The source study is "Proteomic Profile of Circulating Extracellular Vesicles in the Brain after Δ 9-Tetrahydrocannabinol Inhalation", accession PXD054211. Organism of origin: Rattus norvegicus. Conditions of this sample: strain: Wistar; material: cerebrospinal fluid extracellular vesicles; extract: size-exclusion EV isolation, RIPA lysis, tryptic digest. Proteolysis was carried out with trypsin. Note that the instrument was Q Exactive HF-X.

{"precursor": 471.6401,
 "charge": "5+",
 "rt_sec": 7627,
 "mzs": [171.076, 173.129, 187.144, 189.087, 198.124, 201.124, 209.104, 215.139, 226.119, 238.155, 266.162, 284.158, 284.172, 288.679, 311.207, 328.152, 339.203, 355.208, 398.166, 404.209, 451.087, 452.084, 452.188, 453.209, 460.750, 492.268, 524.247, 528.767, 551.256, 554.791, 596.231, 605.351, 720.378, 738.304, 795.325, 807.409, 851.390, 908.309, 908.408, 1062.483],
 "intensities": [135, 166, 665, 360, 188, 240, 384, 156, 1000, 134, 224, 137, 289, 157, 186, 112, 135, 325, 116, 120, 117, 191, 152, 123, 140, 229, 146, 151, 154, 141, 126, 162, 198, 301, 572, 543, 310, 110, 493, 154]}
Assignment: [Carbamidomethyl]-AADHVEDLPGALSTLSDLHAHK
ID confidence: 40%
Close rivals: AADH[Carbamidomethyl]VEDLPGALSTLSDLHAHK - 15%; AAD[Carbamidomethyl]HVEDLPGALSTLSDLHAHK - 15%; something unlisted - 30%
The doubt is over which residue is modified.
Neutral mass: 2353.164 Da
Ions assigned for the leading candidate:
internal-PGA 226.12
b7 795.33
y7 807.41
b8 908.41
y3 355.21
y2 284.17
y4 492.27
y2-H2O 266.16
y6 720.38
y5 605.35
b5 551.26
b10 1062.48
b4 452.19
y10++ 554.79
y8++ 460.75
internal-LPGA 339.20
internal-SDLH 453.21
y7++ 404.21
b7++ 398.17